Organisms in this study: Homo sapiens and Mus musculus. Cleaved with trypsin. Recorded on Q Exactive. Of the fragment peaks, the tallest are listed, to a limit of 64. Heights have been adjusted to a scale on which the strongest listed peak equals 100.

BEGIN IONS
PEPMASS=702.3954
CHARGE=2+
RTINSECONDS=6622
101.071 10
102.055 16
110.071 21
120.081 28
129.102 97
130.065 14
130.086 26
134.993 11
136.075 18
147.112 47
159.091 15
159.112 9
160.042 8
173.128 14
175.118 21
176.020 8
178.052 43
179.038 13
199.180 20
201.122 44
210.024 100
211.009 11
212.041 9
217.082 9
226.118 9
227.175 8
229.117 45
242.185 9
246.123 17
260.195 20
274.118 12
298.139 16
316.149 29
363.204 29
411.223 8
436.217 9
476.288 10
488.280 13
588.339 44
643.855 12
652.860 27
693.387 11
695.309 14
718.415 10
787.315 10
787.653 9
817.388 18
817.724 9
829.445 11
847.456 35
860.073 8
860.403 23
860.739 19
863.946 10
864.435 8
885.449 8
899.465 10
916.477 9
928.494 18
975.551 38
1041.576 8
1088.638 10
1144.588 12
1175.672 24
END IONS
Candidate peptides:
- VESLKEELICLK (50%)
- VESLKEELLCLK (50%)
Precursor neutral mass: 1402.776 Da
Assignments for the leading candidate: Imm-E 102.055 | y1-H2O 129.102 | y1-NH3 130.086 | y1 147.112 | internal LI-CO 199.180 | a2 201.122 | internal ES 217.082 | internal LI 227.175 | b2 229.117 | y2-H2O 242.185 | y2 260.195 | b3-H2O 298.139 | b3 316.149 | y3 363.204 | b4-H2O 411.223 | y4 476.288 | y8^2+ 488.280 | y10^2+ 588.339 | y11-H2O^2+ 643.855 | y11^2+ 652.860 | prec-H2O^2+ 693.387 | y6 718.415 | y7-H2O 829.445 | y7 847.456 | b8 928.494 | y8 975.551 | b9 1041.576 | y9 1088.638 | b10 1144.588 | y10 1175.672